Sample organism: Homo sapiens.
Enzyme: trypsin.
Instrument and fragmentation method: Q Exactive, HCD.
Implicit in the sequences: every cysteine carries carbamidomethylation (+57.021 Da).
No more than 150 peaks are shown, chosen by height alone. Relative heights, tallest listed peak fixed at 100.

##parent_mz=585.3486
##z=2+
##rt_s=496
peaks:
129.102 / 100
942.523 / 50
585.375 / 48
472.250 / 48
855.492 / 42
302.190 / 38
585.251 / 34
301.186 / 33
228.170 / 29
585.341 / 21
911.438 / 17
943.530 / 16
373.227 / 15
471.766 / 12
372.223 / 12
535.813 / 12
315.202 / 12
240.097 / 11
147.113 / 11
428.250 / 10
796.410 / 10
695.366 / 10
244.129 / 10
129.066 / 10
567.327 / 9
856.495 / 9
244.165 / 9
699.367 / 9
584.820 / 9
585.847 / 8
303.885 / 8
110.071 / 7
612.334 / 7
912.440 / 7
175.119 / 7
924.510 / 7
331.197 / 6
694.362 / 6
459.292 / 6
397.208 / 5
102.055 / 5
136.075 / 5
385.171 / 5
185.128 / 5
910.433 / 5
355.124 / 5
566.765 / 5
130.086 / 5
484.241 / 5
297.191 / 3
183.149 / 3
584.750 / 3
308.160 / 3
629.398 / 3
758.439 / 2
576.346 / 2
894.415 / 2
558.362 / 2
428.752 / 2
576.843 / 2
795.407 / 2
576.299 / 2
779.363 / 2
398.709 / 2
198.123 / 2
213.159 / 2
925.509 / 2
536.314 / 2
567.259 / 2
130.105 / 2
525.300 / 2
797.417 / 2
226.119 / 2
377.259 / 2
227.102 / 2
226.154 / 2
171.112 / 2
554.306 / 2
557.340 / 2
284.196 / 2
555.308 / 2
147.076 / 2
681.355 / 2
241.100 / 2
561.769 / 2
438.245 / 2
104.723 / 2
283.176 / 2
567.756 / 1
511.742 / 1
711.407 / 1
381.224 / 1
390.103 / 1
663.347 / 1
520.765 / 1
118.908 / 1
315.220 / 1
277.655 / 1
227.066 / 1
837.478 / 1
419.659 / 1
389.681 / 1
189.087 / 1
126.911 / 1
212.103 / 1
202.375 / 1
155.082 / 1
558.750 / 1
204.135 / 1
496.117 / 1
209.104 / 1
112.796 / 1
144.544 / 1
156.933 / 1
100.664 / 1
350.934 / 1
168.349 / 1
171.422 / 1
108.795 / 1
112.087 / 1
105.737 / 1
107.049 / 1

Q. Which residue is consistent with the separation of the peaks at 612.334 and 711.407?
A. The step is 99.073; valine (V) has residue mass 99.068 and matches it.

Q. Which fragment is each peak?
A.
| m/z | ion |
|---|---|
| 147.113 | y(1) +K |
| 244.165 | y(2) +P |
| 331.197 | y(3) +S |
| 459.292 | y(4) +K |
| 558.362 | y(5) +V |
| 629.398 | y(6) +A |
| 758.439 | y(7) +E |
| 855.492 | y(8) +P |
| 428.250 | y(8)++ |
| 942.523 | y(9) +S |
| 471.766 | y(9)++ |
| 535.813 | y(10)++ +K |
| 228.170 | b(2) +VK |
| 315.202 | b(3) +S |
| 612.334 | b(6) +PEA |
| 711.407 | b(7) +V |
| 129.102 | y(1)-H2O |
| 130.086 | y(1)-NH3 |
| 226.154 | y(2)-H2O |
| 837.478 | y(8)-H2O |
| 924.510 | y(9)-H2O |
| 297.191 | b(3)-H2O |
| 576.346 | prec-H2O++ |
| 385.171 | internal SPEA |
| 397.208 | internal PEAV |
| 525.300 | internal PEAVK |
| 102.055 | E immonium |
| 130.105 | y(1)-H2O isotope |
| 428.752 | y(8)++ isotope |
| 536.314 | y(10)++ isotope |
| 576.843 | prec-H2O++ isotope |
| 856.495 | y(8) isotope |
| 925.509 | y(9)-H2O isotope |
| 943.530 | y(9) isotope |

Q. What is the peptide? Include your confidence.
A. VKSPEAVKSPK - 0.99

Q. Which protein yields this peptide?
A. Titin (TTN, Q8WZ42), residues 33600 to 33610.

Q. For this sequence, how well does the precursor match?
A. m/z calculated: 585.3481. Resulting error: +0.9 ppm.